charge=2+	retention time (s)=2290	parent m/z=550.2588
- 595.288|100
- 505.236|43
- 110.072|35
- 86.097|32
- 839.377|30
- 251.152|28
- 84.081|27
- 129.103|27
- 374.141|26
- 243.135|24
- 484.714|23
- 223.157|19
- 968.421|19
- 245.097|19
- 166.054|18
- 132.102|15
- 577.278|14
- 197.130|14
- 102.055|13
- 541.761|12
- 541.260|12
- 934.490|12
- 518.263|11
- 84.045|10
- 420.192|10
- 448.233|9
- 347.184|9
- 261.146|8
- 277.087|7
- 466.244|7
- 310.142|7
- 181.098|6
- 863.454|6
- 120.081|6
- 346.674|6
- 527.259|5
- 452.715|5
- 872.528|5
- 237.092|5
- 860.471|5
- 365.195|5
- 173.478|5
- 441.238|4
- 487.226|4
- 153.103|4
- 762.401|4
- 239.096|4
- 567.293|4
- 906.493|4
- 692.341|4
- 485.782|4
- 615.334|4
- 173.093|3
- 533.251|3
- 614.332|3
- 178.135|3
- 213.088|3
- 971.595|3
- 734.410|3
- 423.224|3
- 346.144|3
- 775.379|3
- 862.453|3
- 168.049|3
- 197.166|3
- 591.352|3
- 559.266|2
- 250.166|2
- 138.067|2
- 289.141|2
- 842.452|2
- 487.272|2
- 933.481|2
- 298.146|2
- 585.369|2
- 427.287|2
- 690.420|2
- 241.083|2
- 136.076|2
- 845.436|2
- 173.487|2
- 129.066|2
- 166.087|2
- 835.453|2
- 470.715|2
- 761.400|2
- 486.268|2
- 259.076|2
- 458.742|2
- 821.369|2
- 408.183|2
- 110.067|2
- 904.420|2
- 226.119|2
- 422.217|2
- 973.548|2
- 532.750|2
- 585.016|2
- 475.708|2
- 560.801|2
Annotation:
immonium E-H2O	84.045
immonium L/I	86.097
immonium E	102.055
immonium H	110.072
y1	132.102
a2	223.157
y2-H2O	243.135
internal PM[Oxidation]	245.097
b2	251.152
internal M[Oxidation]E-H2O	259.076
y2	261.146
internal M[Oxidation]E	277.087
b5-H2O^2	289.141
b5^2	298.146
b6^2	346.674
b3-H2O	347.184
b3	365.195
internal EPM[Oxidation]	374.141
y3	408.183
b7^2	420.192
y4-CH4SO	441.238
b4-H2O	448.233
b4	466.244
b8-H2O^2	475.708
b8^2	484.714
y4-H2O	487.226
y4	505.236
prec-CH4SO^2	518.263
prec-H2O^2	541.260
prec-H2O^2 isotope	541.761
a5	567.293
b5-H2O	577.278
b5	595.288
b6	692.341
b7-CH4SO	775.379
b7-H2O	821.369
b7	839.377
b8-CH4SO	904.420
b8	968.421
Peptide matches: {"HLNTEPM[Oxidation]EI": 0.99}
Molecular formula: C46H74N12O17S
Theoretical neutral mass: 1098.5016 Da
Share of listed intensity explained: 68%
Backbone bonds with an ion: 7 of 8
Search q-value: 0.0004
From protein: Signal transducer and activator of transcription 2 (STAT2, P52630)
Residues: 797-805
Neutral mass: 1098.503 Da
Probably mixed in: RISEQFTAM[Oxidation] (2+, m/z 549.77): y1 166.054, y2 237.092, b4 486.268, b5 614.332, b6 761.400, b7 862.453, b8 933.481

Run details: Sample origin: Homo sapiens. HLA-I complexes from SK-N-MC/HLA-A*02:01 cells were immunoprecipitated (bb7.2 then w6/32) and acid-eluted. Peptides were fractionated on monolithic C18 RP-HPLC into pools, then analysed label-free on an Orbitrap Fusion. Digestion protocol: none (no protease). Tandem mass spectra were obtained on Orbitrap Fusion by means of HCD fragmentation.